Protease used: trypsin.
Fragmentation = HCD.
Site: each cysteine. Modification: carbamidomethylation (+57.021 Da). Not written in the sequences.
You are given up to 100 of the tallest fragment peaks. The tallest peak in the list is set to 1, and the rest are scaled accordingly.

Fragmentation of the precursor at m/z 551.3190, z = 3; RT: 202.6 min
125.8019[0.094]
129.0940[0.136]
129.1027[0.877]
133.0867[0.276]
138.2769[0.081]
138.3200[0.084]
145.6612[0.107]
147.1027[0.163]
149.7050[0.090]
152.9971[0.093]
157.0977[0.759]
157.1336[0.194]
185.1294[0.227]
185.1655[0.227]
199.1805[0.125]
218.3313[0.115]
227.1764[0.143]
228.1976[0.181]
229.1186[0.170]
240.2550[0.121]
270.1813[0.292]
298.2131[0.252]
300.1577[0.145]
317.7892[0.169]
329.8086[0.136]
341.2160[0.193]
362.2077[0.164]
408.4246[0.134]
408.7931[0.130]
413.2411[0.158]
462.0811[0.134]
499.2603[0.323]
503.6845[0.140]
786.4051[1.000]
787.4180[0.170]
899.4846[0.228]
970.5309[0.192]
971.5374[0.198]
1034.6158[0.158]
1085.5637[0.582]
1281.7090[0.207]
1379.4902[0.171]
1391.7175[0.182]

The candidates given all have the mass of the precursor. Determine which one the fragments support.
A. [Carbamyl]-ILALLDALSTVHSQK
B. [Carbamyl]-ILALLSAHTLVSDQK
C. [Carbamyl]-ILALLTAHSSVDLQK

A, that is, [Carbamyl]-ILALLDALSTVHSQK. The b and y ions that match come to 9 for A, 4 for B and 4 for C.

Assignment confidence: almost certain, 99%
Annotated peaks: 129.10 a1 | 157.10 b1 | 157.13 int LA-CO | 185.13 int LA | 199.18 int LL-CO | 227.18 int LL | 229.12 int LD | 270.18 b2 | 298.21 int LAL | 300.16 int LDA | 341.22 b3 | 362.21 y3 | 413.24 int ALLD | 499.26 y4 | 786.41 y7 | 899.48 y8 | 970.53 y9 | 971.54 y9+i | 1085.56 y10